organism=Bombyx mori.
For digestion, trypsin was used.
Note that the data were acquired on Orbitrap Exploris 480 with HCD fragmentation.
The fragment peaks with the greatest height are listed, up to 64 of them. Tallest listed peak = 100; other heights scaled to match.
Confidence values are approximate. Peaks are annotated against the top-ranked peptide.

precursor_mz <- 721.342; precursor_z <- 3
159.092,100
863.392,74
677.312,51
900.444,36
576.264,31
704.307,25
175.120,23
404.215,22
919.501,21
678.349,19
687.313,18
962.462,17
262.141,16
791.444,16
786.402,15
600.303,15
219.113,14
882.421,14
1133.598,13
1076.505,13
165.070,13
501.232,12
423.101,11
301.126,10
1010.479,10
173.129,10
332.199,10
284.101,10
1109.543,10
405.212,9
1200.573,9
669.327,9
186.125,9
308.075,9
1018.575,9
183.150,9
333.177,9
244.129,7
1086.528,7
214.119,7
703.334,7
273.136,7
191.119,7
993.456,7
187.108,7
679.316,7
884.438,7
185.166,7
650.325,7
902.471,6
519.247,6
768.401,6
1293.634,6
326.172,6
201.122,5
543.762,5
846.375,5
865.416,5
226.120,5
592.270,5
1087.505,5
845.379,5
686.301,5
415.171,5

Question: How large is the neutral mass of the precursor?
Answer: M = (m/z − 1.00728) × 3 = 2161.004 Da.

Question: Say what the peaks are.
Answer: {"y_2": 262.141, "y_3": 333.177, "y_4": 404.215, "y_5": 519.247, "y_6": 576.264, "y_7": 677.312, "y_8": 863.392, "y_9": 962.462, "y_10": 1076.505, "b_2": 244.129, "b_5": 501.232, "b_6": 600.303, "b_8": 786.402, "b_9": 900.444, "b_10": 1086.528, "b_10^2+": 543.762, "b_11": 1200.573, "b_12^2+": 650.325, "y_8-H2O": 845.379, "y_8-NH3": 846.375, "b_2-H2O": 226.120, "b_7-H2O": 669.327, "b_11-NH3^2+": 592.270, "int. VN-CO": 186.125, "int. VS": 187.108, "int. VN": 214.119, "int. NWN": 415.171, "imm W": 159.092}

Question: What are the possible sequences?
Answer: KDAADVSVNWNVWTGDAADK
Estimated probability: 0.99
Could also be: none

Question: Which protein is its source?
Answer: GH18 domain-containing protein (100141460, A0A8R2LVZ8), residues 92 to 111 (not unique: other genes encoding it, 1).

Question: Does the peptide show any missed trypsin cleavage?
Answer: 1 (after K1).